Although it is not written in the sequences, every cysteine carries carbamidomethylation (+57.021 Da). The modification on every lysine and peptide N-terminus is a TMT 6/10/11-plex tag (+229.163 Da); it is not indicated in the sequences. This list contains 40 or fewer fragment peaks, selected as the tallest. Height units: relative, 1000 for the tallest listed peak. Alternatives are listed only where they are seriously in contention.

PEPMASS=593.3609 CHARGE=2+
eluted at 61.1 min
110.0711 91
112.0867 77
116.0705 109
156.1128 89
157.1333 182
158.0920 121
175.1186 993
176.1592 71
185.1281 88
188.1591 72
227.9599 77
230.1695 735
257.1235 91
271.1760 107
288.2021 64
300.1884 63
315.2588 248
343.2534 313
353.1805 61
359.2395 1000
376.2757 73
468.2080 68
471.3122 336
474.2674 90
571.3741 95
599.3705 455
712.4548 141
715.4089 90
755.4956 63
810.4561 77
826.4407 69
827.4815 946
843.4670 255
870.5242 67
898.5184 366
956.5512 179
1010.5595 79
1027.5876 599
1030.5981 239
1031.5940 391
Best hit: LQQLN[+0.9840]AIR, 0.99
Mods: deamidation on N5 | Elemental formula: C49[13C]4H93N14[15N]O15 | Mass error: -0.6 ppm | Bond coverage: 7 of 7 | Precursor neutral mass: 1184.707 Da
Peak annotations: {"112.0867": "R-17 immonium", "157.1333": "int. AI-28", "158.0920": "y1-17", "175.1186": "y1", "185.1281": "int. AI", "230.1695": "tag ion", "257.1235": "int. QQ", "271.1760": "y2-17", "288.2021": "y2", "315.2588": "a1", "343.2534": "b1", "359.2395": "y3", "471.3122": "b2", "474.2674": "y4", "571.3741": "a3", "599.3705": "b3", "712.4548": "b4", "715.4089": "y6", "810.4561": "b5-17", "826.4407": "y7-17", "827.4815": "b5", "843.4670": "y7", "870.5242": "a6", "898.5184": "b6"}

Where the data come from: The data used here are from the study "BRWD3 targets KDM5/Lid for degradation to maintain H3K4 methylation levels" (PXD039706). The material is from Drosophila melanogaster. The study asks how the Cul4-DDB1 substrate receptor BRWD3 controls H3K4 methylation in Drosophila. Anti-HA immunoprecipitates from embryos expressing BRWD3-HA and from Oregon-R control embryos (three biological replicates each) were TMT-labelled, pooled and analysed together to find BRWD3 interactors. The sample: material: embryos; time: 18-24 h after egg laying; extract: anti-HA immunoprecipitation; mixed conditions: BRWD3-HA IP and Oregon-R control IP, 3 replicates each. Digestion: trypsin. For these measurements the instrument was Orbitrap Fusion and fragmentation was done by HCD.